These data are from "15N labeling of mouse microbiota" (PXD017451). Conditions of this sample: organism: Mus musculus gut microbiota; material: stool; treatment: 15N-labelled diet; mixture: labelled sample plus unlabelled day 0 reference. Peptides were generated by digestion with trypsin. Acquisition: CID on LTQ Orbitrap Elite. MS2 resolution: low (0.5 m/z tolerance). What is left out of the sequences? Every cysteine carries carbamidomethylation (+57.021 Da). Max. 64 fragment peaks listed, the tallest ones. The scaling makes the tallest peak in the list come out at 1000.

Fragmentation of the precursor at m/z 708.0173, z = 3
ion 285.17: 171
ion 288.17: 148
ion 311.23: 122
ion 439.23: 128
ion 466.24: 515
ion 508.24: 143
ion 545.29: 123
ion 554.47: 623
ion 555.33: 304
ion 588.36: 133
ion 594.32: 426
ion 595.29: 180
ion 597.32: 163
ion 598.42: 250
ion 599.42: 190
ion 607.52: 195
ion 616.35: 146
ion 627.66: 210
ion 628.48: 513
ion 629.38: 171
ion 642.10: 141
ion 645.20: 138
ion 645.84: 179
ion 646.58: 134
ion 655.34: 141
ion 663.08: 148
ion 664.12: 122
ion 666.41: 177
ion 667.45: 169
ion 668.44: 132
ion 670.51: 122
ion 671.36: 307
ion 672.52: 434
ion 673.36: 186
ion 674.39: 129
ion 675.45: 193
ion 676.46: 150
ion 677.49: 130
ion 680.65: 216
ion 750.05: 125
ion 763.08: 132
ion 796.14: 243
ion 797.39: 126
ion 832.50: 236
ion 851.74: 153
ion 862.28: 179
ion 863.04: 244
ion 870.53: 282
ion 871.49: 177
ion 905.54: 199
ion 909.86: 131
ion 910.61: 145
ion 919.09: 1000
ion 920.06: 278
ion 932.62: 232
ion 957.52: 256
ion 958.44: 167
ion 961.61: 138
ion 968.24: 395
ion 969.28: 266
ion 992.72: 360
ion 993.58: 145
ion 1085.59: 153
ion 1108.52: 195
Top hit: HFLAQSFNTNEDTAEKLR as its M+1 isotope - good
Mods: none
Calculated monoisotopic mass: 2120.0287 Da
Share of listed intensity explained: 21%
Backbone bonds with an ion: 8 of 17
Stretches of unproven order: L3-Q5, S6-N10, D12-T13, E15-K16, L17-R18
Ion assignments: 285.17 b(2) | 288.17 y(2) | 545.29 y(4) | 597.32 b(5) | 616.35 y(5) | 645.20 b(11)^2+ | 666.41 b(6)-H2O | 763.08 y(13)^2+ | 832.50 y(7) | 919.09 y(16)^2+ | 961.61 y(8) | 992.72 y(17)^2+